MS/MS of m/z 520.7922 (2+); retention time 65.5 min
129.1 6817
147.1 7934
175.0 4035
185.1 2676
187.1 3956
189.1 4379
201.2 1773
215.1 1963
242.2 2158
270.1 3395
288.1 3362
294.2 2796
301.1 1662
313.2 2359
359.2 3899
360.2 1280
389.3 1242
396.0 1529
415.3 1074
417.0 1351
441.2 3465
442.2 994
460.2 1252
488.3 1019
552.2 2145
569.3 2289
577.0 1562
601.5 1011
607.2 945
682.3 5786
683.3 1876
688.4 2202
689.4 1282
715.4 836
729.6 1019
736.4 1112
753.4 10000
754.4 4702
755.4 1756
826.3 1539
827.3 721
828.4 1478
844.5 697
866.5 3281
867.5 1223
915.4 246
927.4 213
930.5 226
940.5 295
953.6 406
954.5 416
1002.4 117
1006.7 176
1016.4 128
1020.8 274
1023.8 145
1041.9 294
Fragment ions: {"294.2": "y2 +FK", "441.2": "y3 +F", "569.3": "y4 +Q", "682.3": "y5 +L", "753.4": "y6 +A", "866.5": "y7 +L", "953.6": "y8 +S", "175.0": "b2 +SS", "288.1": "b3 +L", "359.2": "b4 +A", "129.1": "y1-H2O", "736.4": "y6-NH3", "270.1": "b3-H2O", "147.1": "y1 or a2", "360.2": "b4 isotope", "442.2": "y3 isotope", "683.3": "y5 isotope", "754.4": "y6 isotope", "867.5": "y7 isotope"}
Peptide call: SSLALQFFK
Match probability: 99%
Molecular formula: C50H77N11O13; Calculated mass: 1039.5702 Da; Precursor error: -0.4 ppm; Cleavages seen: 7 of 8; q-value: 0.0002; From protein: GTPase RhebL1 (rhebl1.S, Q5XH62); Protein's organism: Xenopus laevis; Precursor neutral mass: 1039.570 Da

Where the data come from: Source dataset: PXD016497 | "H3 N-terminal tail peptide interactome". Taxon: Xenopus laevis. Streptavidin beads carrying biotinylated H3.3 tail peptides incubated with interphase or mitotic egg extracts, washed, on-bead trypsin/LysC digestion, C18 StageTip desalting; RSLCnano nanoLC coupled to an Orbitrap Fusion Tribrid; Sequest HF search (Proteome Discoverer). The sample: material: egg extract; extract: biotinylated H3.3 N-terminal tail peptide pull-down, streptavidin beads. Cleaved with trypsin. Fragmentation technique: HCD. MS2 resolution: low (0.5 m/z tolerance).